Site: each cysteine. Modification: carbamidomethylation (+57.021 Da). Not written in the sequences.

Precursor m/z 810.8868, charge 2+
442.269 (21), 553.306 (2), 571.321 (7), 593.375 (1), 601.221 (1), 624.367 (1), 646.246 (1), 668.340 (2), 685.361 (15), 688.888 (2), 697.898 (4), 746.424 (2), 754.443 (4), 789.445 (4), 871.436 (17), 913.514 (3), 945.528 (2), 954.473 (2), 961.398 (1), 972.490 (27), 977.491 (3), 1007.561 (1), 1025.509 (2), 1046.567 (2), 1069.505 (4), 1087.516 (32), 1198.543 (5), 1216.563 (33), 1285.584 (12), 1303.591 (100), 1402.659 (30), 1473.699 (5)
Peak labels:
571.321,y5
685.361,y6
871.436,y7
972.490,y8
1087.516,y9
1216.563,y10
1303.591,y11
1402.659,y12
1473.699,y13
553.306,y5-H2O
668.340,y6-NH3
954.473,y8-H2O
1069.505,y9-H2O
1198.543,y10-H2O
1285.584,y11-H2O
Assignment: FAVSEDTWNEPLGR [99%]
Mods: none | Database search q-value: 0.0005 | Precursor neutral mass: 1619.759 Da

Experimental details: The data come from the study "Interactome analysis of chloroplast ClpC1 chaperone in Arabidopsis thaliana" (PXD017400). Species of origin: Arabidopsis thaliana. Experimental condition: material: rosette leaf, StrepTactin affinity eluate. The proteins had been digested by trypsin. MS instrument: Q Exactive.